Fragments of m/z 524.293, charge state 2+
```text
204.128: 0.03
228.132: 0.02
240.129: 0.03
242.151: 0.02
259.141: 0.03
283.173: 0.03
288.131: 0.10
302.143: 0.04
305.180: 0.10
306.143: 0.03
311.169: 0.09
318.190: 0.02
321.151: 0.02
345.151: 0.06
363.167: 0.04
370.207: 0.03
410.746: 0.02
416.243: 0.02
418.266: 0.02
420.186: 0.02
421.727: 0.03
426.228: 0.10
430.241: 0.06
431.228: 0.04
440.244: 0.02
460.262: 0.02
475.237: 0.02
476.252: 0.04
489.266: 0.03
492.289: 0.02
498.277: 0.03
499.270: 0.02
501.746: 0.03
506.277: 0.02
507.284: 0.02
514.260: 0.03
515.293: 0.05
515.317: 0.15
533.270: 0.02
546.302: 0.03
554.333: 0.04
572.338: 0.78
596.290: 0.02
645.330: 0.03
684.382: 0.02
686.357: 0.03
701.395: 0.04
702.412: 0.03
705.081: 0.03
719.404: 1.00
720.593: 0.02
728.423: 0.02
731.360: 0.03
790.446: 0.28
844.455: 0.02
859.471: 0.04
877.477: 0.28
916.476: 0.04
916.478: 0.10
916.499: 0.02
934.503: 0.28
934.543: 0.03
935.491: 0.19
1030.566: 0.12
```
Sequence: IGSAFGPLTGK (confidence 99%)
Modified residues: none
Monoisotopic mass: 1046.5760 Da
Share of listed intensity explained: 69%
Bond coverage: 9 of 10
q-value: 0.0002
Protein: Serine-pyruvate aminotransferase (CCNA_02687, A0A0H3CB84)
Termini: one end was not made by the enzyme
Ion assignments: y3 = 305.180, y4 = 418.266, y5 = 515.317, y6 = 572.338, y7 = 719.404, y8 = 790.446, y9 = 877.477, y10 = 934.503, b5 = 476.252, b6 = 533.270, b9 = 844.455, y6-H2O = 554.333, y7-H2O = 701.395, y9-H2O = 859.471, y9-H2O++ = 430.241, y10-H2O = 916.499, b3-H2O = 240.129, b4-H2O = 311.169, parent-H2O++ = 515.293, internal SAF-H2O = 288.131, internal SAF = 306.143, internal GSAF = 363.167

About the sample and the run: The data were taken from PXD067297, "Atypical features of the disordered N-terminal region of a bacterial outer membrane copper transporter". Sample: Caulobacter vibrioides NA1000. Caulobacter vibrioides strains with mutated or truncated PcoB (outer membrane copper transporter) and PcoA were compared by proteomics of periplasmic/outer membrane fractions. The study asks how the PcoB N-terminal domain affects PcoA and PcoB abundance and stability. Sample details: strain: NA1000; medium: PYE. Protease: trypsin. The instrument was timsTOF Pro.